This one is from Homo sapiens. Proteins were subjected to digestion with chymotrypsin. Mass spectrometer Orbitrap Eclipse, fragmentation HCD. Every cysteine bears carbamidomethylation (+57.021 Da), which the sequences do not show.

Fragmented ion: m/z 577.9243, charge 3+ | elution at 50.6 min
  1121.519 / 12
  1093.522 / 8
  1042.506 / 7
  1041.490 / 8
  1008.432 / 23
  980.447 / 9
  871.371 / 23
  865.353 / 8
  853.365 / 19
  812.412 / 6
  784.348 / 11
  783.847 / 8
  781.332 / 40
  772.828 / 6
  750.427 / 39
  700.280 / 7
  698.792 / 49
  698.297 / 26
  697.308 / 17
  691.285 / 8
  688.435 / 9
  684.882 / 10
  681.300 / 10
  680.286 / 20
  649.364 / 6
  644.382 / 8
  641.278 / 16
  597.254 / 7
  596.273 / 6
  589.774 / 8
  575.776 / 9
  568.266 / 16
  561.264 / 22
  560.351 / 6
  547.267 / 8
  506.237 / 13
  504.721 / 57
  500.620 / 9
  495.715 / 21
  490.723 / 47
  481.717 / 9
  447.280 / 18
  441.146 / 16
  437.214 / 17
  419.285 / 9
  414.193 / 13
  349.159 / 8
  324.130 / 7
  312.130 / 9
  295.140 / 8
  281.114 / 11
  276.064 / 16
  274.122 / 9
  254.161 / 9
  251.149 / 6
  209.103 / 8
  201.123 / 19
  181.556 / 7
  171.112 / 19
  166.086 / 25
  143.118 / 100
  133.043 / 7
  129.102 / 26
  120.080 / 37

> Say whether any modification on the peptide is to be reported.
No, none to report.

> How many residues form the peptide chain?
Length: 15 residues.

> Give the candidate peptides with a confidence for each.
GLPRCPGESSHICDF (prob. 0.99)

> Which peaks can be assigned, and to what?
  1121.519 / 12 ?
  1093.522 / 8 ?
  1042.506 / 7 ?
  1041.490 / 8 b10
  1008.432 / 23 ?
  980.447 / 9 ?
  871.371 / 23 ?
  865.353 / 8 y7
  853.365 / 19 ?
  812.412 / 6 ?
  784.348 / 11 b14^2+i
  783.847 / 8 b14^2
  781.332 / 40 y13^2
  772.828 / 6 y13-17^2
  750.427 / 39 ?
  700.280 / 7 ?
  698.792 / 49 ?
  698.297 / 26 ?
  697.308 / 17 internal PRCPGE
  691.285 / 8 y5
  688.435 / 9 ?
  684.882 / 10 ?
  681.300 / 10 ?
  680.286 / 20 ?
  649.364 / 6 ?
  644.382 / 8 ?
  641.278 / 16 ?
  597.254 / 7 ?
  596.273 / 6 ?
  589.774 / 8 b11^2
  575.776 / 9 ?
  568.266 / 16 internal PRCPG
  561.264 / 22 ?
  560.351 / 6 ?
  547.267 / 8 ?
  506.237 / 13 ?
  504.721 / 57 ?
  500.620 / 9 ?
  495.715 / 21 ?
  490.723 / 47 ?
  481.717 / 9 ?
  447.280 / 18 ?
  441.146 / 16 y3
  437.214 / 17 ?
  419.285 / 9 ?
  414.193 / 13 internal PRC
  349.159 / 8 ?
  324.130 / 7 ?
  312.130 / 9 internal SSH
  295.140 / 8 ?
  281.114 / 11 y2
  276.064 / 16 ?
  274.122 / 9 ?
  254.161 / 9 ?
  251.149 / 6 ?
  209.103 / 8 ?
  201.123 / 19 ?
  181.556 / 7 ?
  171.112 / 19 b2
  166.086 / 25 y1
  143.118 / 100 a2
  133.043 / 7 Imm-C(cam)
  129.102 / 26 ?
  120.080 / 37 Imm-F